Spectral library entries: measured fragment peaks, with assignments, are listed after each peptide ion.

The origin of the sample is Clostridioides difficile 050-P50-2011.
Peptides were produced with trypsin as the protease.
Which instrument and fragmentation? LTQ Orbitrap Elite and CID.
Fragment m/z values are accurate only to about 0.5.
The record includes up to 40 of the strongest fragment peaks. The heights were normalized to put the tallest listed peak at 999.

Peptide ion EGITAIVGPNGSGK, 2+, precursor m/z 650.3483
(383.2; 40) "b(4)-H2O"
(436.3; 72)
(454.2; 129) "b(5)-H2O"
(456.3; 43)
(472.3; 79) "b(5)"
(539.3; 58)
(553.2; 92)
(557.4; 65)
(559.3; 246) "y(6)"
(560.3; 65) "y(6) isotope"
(567.3; 229) "b(6)-H2O"
(568.3; 45)
(571.3; 42)
(585.3; 221) "b(6)"
(586.3; 40) "b(6) isotope"
(616.3; 999) "y(7)"
(617.3; 226) "y(7) isotope"
(629.0; 43)
(631.5; 41)
(632.5; 133)
(633.2; 93)
(638.5; 46)
(639.4; 50)
(641.1; 188)
(641.9; 55)
(666.4; 156) "b(7)-H2O"
(667.3; 57)
(684.3; 261) "b(7)"
(685.4; 58) "b(7) isotope"
(715.3; 534) "y(8)"
(716.4; 173) "y(8) isotope"
(723.4; 52) "b(8)-H2O"
(741.4; 122) "b(8)"
(828.4; 228) "y(9)"
(829.5; 101) "y(9) isotope"
(860.4; 42)
(899.4; 111) "y(10)"
(900.6; 51) "y(10) isotope"
(1000.5; 122) "y(11)"
(1001.6; 80) "y(11) isotope"
Probability correct: 99%

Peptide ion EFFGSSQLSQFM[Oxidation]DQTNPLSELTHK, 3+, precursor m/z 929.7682
(406.2; 91) "b(3)-H2O"
(463.1; 169) "y(8)++ or b(4)-H2O"
(550.3; 97) "b(5)-H2O"
(692.1; 112) "y(12)++"
(765.4; 110) "y(13)++ or b(7)-H2O"
(766.1; 94)
(832.0; 184)
(832.6; 163)
(838.2; 999)
(839.1; 454)
(840.1; 88)
(878.5; 230) "b(8)-H2O"
(879.5; 126) "b(8)-H2O isotope"
(894.4; 116)
(895.2; 90)
(896.5; 85) "b(8)"
(903.2; 215) "y(15)++"
(906.5; 137) "y(8)-H2O"
(912.0; 133)
(912.6; 165)
(914.7; 93)
(918.2; 91)
(946.8; 599) "y(16)++"
(947.6; 258)
(1003.3; 728) "y(17)++"
(1004.2; 256)
(1058.4; 144)
(1059.2; 162)
(1067.3; 285) "y(18)++"
(1068.1; 163)
(1110.9; 848) "y(19)++"
(1111.7; 388)
(1127.8; 94)
(1154.4; 388) "y(20)++"
(1155.2; 185)
(1173.9; 107)
(1182.9; 925) "y(21)++"
(1183.7; 440)
(1256.4; 602) "y(22)++"
(1257.3; 369)
Probability correct: 99%

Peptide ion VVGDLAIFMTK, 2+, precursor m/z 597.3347
(199.1; 130) "b(2)"
(371.2; 83) "b(4)"
(379.3; 55) "y(3)"
(456.3; 63) "a(5)"
(483.5; 61)
(484.3; 132) "b(5)"
(517.4; 79)
(526.3; 220) "y(4)"
(527.4; 56)
(540.5; 165)
(548.1; 70) "y(10)++"
(555.3; 115) "b(6)"
(561.3; 92)
(569.3; 56)
(570.4; 64)
(573.9; 60)
(575.0; 131)
(578.5; 80)
(579.4; 272)
(580.3; 96)
(582.3; 83)
(583.5; 112)
(585.0; 79)
(585.7; 80)
(588.0; 490) "prec-H2O++"
(588.8; 90)
(630.4; 63)
(639.4; 170) "y(5)"
(668.4; 124) "b(7)"
(710.4; 250) "y(6)"
(711.4; 76) "y(6) isotope"
(713.8; 99)
(726.2; 70)
(728.4; 80)
(815.4; 86) "b(8)"
(823.5; 210) "y(7)"
(824.5; 73) "y(7) isotope"
(938.5; 67) "y(8)"
(995.6; 999) "y(9)"
(996.5; 457) "y(9) isotope"
Probability correct: 99%